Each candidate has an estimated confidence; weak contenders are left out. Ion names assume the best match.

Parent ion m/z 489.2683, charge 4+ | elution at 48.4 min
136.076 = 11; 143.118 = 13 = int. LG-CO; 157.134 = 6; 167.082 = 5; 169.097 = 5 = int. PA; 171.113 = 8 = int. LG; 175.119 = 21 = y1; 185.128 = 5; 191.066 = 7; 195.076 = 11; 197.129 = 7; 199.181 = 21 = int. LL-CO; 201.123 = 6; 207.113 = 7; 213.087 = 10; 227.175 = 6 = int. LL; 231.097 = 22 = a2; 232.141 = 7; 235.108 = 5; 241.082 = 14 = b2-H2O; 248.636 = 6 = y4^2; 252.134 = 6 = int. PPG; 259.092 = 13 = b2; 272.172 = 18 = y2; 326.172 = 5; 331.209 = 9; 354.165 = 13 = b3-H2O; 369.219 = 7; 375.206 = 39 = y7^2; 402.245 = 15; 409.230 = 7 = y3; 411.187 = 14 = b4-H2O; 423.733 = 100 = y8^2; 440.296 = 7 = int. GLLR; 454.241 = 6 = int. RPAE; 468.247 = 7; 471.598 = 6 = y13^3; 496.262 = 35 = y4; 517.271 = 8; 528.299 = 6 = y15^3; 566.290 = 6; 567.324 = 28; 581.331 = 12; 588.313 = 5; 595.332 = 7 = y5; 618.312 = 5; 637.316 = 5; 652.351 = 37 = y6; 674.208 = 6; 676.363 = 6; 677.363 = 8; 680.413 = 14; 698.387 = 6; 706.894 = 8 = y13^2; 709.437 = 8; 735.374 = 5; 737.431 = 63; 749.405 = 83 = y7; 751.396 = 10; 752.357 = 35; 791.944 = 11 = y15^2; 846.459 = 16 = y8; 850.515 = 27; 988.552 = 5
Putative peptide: EELGLLRPAEPPGVSHPR
Confidence: near certain
Elemental formula: C86H140N26O26 | Precursor mass error: +0.5 ppm | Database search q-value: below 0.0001 | Taxon: Paracoccus denitrificans | Neutral mass: 1953.044 Da | Residues whose order the peaks leave open: G4-L5, L6-E10

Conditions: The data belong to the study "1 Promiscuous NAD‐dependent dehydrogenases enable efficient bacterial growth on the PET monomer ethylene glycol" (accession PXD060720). Origin (species): Paracoccus denitrificans SD1. Sample details: material: cells. Digestion protease: trypsin. Instrument: Orbitrap Exploris 480, HCD.